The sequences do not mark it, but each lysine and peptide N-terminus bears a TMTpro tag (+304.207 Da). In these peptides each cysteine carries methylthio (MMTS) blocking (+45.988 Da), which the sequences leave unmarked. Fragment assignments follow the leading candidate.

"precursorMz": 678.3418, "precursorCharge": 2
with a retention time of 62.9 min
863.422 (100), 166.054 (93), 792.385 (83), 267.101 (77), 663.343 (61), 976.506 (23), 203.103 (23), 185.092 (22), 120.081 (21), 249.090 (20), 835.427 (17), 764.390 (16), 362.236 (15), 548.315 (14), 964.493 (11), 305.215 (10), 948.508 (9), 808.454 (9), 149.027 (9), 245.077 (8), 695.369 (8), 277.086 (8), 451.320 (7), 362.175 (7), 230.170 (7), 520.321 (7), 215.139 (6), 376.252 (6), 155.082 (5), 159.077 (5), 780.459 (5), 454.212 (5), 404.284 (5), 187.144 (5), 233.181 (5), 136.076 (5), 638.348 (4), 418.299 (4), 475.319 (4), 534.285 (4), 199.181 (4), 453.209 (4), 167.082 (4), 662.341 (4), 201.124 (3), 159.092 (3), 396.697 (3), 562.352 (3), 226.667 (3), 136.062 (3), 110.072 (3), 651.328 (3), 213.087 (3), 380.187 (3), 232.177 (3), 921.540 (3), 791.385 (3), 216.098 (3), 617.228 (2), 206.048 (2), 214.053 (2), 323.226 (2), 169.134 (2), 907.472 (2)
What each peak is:
  159.09 W immonium
  166.05 y_1
  187.14 int LT-CO
  203.10 y_2-CH4SO
  215.14 int LT
  245.08 int DE
  249.09 y_2-H2O
  267.10 y_2
  305.22 whole tag
  362.18 y_3-H2O
  362.24 b_1
  380.19 y_3
  520.32 a_2
  548.32 b_2
  663.34 b_3
  764.39 a_4
  792.39 b_4
  835.43 a_5
  863.42 b_5
  948.51 a_6
  976.51 b_6
Peptide call: GWDEALLTM[+15.9949] (prob. 0.99)
Molecular formula: C54[13C]7H95N11[15N]2O19S
Cleavages seen: 8 of 8
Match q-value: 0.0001
From protein: Peptidyl-prolyl cis-trans isomerase FKBP3 (FKBP3, Q00688)
Protein positions: 174-182
Observed mass: 1354.669 Da

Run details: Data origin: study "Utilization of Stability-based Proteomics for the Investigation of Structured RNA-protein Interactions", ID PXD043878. Origin (species): Homo sapiens. The sample: strain: LNCaP; material: nuclear lysate. Proteolysis: trypsin. How were the spectra acquired? On Orbitrap Exploris 480, using HCD.